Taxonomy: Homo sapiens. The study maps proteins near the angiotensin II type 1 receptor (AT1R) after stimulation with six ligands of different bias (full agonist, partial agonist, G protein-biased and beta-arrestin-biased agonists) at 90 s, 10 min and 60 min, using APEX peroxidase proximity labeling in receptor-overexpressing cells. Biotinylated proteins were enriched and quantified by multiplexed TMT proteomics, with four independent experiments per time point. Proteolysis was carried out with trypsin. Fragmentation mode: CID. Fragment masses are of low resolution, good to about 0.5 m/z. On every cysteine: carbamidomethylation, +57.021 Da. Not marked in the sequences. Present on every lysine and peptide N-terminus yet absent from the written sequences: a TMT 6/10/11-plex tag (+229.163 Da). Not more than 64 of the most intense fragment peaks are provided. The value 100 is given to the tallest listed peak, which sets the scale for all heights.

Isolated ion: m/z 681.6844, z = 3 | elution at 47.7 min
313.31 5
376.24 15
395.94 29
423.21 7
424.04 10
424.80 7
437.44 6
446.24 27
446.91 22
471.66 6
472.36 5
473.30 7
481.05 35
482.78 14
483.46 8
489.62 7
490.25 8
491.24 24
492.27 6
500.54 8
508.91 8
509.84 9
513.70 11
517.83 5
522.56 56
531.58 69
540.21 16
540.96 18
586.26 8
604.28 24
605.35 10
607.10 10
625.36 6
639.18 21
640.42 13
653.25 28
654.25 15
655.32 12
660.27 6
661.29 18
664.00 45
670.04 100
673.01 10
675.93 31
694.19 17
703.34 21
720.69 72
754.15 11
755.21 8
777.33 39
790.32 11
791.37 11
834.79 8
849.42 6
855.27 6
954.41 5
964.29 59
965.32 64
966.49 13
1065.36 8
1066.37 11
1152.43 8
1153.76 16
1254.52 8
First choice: YFLHTSTPLDYEATR (very strong)
PTMs: only the fixed ones | Elemental formula: C91[13C]4H140N21[15N]O28 | Monoisotopic mass: 2042.0312 Da | Precursor mass error: +0.1 ppm | Cleavages seen: 7 of 14 | Protein match: Protocadherin-7 (PCDH7, O60245) | Residues: 485-499 | Observed mass: 2042.031 Da
Assigned peaks: 964.29 y8+, 675.93 prec-H2O+++, 395.94 b4++, 653.25 b3+, 446.24 b5++, 703.34 b10++, 639.18 y5+, 540.21 b2+ or b7++, 654.25 b3+ iso1, 482.78 y8++, 754.15 y6+, 790.32 b4+, 1065.36 y9+, 1152.43 y10+, 489.62 b6++, 625.36 a3+